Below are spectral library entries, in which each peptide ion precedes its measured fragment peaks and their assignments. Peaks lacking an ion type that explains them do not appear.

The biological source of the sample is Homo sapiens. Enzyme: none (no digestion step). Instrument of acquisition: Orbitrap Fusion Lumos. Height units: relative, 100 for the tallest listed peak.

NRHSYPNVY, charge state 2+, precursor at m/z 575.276
136.075 : 5% <Y immonium>
311.171 : 5% <int. PNV>
475.220 : 4% <y4-17>
492.245 : 7% <y4>
630.307 : 5% <a5>
658.305 : 39% <b5>
755.356 : 6% <b6>
841.403 : 10% <a7>
869.400 : 100% <b7>
940.470 : 15% <a8>
968.462 : 28% <b8>
Conf.: high, 99%

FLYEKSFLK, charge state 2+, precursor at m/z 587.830
120.081 : 17% <F immonium>
129.102 : 4% <y1-18>
130.086 : 2% <y1-17>
136.075 : 4% <Y immonium>
147.112 : 5% <y1>
233.164 : 30% <a2>
261.159 : 15% <b2>
622.395 : 6% <y5>
751.435 : 18% <y6>
768.393 : 5% <b6>
914.496 : 100% <y7>
1027.576 : 21% <y8>
1028.552 : 3% <b8>
1174.648 : 91% <parent>
Conf.: high, 99%